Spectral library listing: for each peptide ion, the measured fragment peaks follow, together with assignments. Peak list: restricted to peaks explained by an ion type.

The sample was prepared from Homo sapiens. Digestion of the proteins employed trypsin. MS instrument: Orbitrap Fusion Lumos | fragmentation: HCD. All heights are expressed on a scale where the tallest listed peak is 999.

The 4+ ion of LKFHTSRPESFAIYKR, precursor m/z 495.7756
mass:175.119; I:335; annotation:y1+
mass:242.186; I:121; annotation:b2+
mass:285.134; I:292; annotation:internal FH
mass:290.184; I:94; annotation:y4++
mass:303.214; I:128; annotation:y2+
mass:435.480; I:103; annotation:y14++++
mass:466.277; I:574; annotation:y3+
mass:467.504; I:195; annotation:y15++++
mass:467.755; I:166; annotation:y15++++ isotope
mass:485.596; I:104; annotation:y12+++
mass:531.282; I:774; annotation:y13+++
mass:579.361; I:231; annotation:y4+
mass:580.305; I:999; annotation:y14+++
mass:592.314; I:167; annotation:b10++
mass:623.003; I:415; annotation:y15+++
mass:650.398; I:161; annotation:y5+
mass:665.848; I:234; annotation:b11++
mass:677.366; I:171; annotation:y11++
mass:692.361; I:86; annotation:b12-H2O++
mass:701.366; I:537; annotation:b12++
mass:727.890; I:981; annotation:y12++
mass:796.420; I:200; annotation:y13++
mass:869.954; I:98; annotation:y14++
Certainty: 99%